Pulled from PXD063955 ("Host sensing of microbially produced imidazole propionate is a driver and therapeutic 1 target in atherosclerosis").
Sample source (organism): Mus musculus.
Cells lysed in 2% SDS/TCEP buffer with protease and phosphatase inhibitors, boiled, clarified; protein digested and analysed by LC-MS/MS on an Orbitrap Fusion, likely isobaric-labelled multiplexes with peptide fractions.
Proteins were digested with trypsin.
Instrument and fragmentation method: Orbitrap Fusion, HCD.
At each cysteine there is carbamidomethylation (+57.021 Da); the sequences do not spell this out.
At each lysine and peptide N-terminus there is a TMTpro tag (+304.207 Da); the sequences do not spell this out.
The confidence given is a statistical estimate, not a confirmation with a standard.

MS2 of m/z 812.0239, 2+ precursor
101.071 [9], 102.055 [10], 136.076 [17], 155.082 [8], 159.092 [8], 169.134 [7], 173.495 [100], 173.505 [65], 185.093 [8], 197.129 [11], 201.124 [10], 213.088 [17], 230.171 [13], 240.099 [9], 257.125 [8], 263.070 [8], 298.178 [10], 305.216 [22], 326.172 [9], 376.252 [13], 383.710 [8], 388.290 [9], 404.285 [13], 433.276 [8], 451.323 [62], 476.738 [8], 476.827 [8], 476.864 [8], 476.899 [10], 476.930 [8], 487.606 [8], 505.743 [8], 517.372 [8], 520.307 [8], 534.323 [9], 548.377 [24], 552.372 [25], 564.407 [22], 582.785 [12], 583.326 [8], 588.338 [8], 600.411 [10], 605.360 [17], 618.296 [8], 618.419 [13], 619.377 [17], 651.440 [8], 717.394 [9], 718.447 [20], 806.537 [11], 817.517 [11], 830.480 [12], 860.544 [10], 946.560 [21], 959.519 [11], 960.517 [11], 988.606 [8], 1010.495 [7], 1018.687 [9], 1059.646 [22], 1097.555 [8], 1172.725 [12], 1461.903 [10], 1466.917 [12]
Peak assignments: 451.323 -> y1, 564.407 -> y2, 806.537 -> y4, 1018.687 -> y6, 433.276 -> b1, 534.323 -> b2, 605.360 -> b3, 718.447 -> b4, 817.517 -> b5, 946.560 -> b6, 1059.646 -> b7, 1172.725 -> b8, 588.338 -> b3-NH3, 101.071 -> immonium Q, 102.055 -> immonium E, 305.216 -> whole tag
Match: QTALVELLK
Confidence: high
Molecular formula: C62[13C]14H133N13[15N]4O20 | Precursor mass error: +4.2 ppm | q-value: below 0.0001 | Protein's organism: Bos taurus | Observed mass: 1622.033 Da